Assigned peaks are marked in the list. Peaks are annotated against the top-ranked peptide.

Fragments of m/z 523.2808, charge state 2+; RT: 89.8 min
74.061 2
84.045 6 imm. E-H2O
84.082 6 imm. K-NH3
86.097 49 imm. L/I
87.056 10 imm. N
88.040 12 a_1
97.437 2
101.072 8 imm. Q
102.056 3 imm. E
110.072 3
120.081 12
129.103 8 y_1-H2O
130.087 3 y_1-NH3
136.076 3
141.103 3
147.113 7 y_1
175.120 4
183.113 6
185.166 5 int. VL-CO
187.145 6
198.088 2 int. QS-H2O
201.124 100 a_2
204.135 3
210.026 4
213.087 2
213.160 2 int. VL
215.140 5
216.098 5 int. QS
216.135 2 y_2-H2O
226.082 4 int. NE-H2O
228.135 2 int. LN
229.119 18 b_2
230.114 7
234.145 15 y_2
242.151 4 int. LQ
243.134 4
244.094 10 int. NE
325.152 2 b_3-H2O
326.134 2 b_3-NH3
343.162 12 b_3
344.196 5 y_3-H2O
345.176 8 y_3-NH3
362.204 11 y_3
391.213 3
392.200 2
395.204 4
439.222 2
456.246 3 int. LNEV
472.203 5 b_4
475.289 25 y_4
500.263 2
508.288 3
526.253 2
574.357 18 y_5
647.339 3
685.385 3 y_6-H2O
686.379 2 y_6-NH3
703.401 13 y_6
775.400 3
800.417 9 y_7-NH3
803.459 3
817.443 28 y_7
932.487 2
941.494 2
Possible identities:
#1 DLNEVLQSK 99%
Precursor mass error: +1.8 ppm | Intensity explained: 82% | Bonds covered: 7 of 8 | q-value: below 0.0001 | Precursor neutral mass: 1044.547 Da | Order taken from the database: D1-L2

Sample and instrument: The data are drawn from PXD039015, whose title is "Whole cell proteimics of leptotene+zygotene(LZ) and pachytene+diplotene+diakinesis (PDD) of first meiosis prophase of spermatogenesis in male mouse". The origin of the sample is Mus musculus. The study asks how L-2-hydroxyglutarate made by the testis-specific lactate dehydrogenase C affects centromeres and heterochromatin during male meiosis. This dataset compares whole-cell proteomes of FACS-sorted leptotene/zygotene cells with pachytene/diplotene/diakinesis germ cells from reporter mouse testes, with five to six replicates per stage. The protein sample was treated with trypsin for digestion. Recorded with HCD fragmentation (instrument: Q Exactive Plus).